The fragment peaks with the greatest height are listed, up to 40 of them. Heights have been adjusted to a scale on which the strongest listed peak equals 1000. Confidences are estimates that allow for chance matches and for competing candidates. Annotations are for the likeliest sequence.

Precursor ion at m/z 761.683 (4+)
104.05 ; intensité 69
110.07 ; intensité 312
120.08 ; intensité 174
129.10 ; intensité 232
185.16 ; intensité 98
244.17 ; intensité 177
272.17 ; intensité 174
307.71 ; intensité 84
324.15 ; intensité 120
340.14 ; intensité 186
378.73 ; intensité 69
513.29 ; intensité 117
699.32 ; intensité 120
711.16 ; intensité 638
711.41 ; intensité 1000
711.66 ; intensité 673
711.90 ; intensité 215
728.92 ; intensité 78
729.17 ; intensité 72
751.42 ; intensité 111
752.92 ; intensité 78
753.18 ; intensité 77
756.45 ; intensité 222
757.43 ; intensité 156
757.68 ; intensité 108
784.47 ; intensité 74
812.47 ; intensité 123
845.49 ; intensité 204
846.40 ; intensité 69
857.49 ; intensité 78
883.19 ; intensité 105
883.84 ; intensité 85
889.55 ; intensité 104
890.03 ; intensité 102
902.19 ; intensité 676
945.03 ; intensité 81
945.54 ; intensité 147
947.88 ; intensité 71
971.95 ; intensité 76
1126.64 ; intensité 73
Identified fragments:
y5++	307.71
y15++	784.47
y17++	889.55
y23+++	812.47
y24+++	845.49
y25+++	883.19
y26+++	902.19
y27+++	947.88
y27++++	711.16
y28++++	728.92
b3	340.14
y18-NH3++	945.54
precursor-NH3++++	757.43
immonium M	104.05
immonium H	110.07
immonium F	120.08
y27++++ M+1	711.41
y27++++ M+2	711.66
y27++++ M+3	711.90
y28++++ M+1	729.17
Assignment: MAHGIVARFPGEPLAIVGLLSQGDVIARR
Confidence: probable
Next best: none in contention
Theoretical neutral mass: 3042.6913 Da
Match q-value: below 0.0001
Protein: Bifunctional protein PyrR (pyrR, B2ULR4)
Residues: 22-50
Protein's organism: Akkermansia muciniphila

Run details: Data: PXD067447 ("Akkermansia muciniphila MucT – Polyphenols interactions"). The sample under study is from Akkermansia muciniphila ATCC BAA-835. Sample details: strain: MucT (ATCC BAA-835); material: cells; medium: basal medium; treatment: vehicle control; time: 12 h. Protease: trypsin. The fragmentation method was HCD, and the measurements were made on Orbitrap Exploris 480.